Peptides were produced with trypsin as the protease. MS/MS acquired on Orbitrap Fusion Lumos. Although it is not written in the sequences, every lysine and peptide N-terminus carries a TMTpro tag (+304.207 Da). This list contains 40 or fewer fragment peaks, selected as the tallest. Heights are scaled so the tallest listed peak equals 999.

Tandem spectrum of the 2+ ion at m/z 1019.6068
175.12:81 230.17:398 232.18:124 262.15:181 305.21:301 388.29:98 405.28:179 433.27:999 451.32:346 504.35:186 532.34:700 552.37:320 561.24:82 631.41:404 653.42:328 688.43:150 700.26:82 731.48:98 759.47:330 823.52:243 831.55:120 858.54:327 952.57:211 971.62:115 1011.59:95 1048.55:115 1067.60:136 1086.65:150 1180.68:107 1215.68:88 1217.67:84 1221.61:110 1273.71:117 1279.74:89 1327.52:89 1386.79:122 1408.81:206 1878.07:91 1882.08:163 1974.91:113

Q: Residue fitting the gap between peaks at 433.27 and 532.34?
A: The observed gap, 99.07, agrees with the residue mass of valine (V), 99.07.

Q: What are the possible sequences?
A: QVVGAVIDEGLTTK [99%]

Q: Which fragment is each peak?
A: 305.21 tag ion; 405.28 a1; 433.27 b1; 451.32 y1; 504.35 a2; 532.34 b2; 552.37 y2; 631.41 b3; 653.42 y3; 688.43 b4; 731.48 a5; 759.47 b5; 823.52 y5; 858.54 b6; 952.57 y6; 971.62 b7; 1067.60 y7; 1086.65 b8; 1180.68 y8; 1215.68 b9; 1279.74 y9

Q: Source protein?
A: Uncharacterized protein C11orf98 homolog (Q9D937), residues 35 to 48 (shared; other genes: 2).

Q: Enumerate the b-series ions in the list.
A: b1, b2, b3, b4, b5, b6, b7, b8 and b9.

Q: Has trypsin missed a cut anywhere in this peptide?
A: None were missed.

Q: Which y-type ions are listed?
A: y1, y2, y3, y5, y6, y7, y8 and y9.